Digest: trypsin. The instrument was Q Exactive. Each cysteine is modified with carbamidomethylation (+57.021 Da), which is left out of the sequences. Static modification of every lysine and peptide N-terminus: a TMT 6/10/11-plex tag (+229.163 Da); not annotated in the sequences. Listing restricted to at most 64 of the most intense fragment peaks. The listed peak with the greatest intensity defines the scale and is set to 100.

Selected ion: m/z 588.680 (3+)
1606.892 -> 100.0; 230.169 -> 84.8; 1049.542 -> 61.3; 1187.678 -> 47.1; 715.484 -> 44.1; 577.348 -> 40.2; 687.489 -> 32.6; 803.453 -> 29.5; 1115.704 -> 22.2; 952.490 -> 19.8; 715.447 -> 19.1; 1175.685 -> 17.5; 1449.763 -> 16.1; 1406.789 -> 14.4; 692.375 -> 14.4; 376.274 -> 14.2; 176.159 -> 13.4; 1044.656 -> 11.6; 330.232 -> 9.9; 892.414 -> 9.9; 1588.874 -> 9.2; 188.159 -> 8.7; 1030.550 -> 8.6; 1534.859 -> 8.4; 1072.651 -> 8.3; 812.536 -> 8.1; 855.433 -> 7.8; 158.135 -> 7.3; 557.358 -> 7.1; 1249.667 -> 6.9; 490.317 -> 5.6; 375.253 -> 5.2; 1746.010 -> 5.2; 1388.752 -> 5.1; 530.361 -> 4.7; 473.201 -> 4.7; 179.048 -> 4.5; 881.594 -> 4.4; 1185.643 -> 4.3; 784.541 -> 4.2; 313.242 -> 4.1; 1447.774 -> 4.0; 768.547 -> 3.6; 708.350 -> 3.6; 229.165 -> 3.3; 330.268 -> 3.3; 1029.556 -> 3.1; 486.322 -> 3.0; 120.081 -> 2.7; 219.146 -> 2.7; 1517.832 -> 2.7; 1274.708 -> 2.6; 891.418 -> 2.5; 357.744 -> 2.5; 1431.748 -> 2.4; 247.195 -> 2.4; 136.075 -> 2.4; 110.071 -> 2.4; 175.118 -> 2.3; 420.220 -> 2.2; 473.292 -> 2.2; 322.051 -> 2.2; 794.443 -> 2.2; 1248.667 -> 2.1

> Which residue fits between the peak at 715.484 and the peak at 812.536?
The residue matching the gap of 97.052 is proline (P), residue mass 97.053.

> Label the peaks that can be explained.
136.075 is imm(Y), 230.169 is whole tag, 330.232 is a1, 376.274 is y1, 473.201 is internal PPYD, 473.292 is y2-NH3, 490.317 is y2, 577.348 is y3, 687.489 is a2, 692.375 is y4, 715.484 is b2, 784.541 is a3, 812.536 is b3, 855.433 is y5, 952.490 is y6, 1044.656 is a5, 1049.542 is y7, 1072.651 is b5, 1187.678 is b6, 1274.708 is b7, 1388.752 is b8, 1406.789 is y8

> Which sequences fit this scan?
QKPPYDSNK (confidence 99%)

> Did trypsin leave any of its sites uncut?
Missed cleavages: none.

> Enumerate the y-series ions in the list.
y1, y2, y3, y4, y5, y6, y7 and y8.

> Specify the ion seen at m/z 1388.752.
The ion b8 accounts for m/z 1388.752: the first 8 residues (QKPPYDSN), charge 1+.